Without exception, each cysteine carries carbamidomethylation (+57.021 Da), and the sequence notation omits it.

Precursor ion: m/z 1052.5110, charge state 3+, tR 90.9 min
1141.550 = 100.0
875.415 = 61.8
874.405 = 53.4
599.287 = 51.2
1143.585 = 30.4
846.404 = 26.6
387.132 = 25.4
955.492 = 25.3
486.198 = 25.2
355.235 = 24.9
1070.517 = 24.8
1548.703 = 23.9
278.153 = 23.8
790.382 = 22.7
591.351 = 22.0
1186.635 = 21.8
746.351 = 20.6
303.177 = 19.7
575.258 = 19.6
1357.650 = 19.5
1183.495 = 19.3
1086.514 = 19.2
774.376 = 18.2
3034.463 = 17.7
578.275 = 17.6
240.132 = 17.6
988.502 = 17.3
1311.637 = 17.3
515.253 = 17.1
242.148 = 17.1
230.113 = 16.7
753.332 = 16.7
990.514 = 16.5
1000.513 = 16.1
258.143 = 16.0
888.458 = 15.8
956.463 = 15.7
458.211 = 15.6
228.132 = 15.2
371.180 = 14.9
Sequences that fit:
1. CPEVLFQPNLTGLEMDGIADSTFQTIMK	90%
Modifications: only the fixed ones; Chemical formula: C138H219N33O45S3; Theoretical neutral mass: 3154.5025 Da; Error: +2.7 ppm; Bonds covered: 10 of 27; Observed mass: 3154.511 Da
Fragment annotation: 278.153 y2 | 955.492 y8 | 1070.517 y9 | 1141.550 y10 | 1311.637 y12 | 387.132 b3 | 486.198 b4 | 599.287 b5 | 746.351 b6 | 874.405 b7 | 242.148 int GIA

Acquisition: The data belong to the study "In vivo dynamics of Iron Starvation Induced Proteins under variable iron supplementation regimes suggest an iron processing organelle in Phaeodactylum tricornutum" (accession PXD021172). The biological material was derived from Phaeodactylum tricornutum. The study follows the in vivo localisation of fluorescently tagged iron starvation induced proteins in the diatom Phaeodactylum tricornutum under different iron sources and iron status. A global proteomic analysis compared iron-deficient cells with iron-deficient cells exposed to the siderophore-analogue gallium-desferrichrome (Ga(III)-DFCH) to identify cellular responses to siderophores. The sample: material: cells. enzyme=trypsin. The instrument was Q Exactive Plus.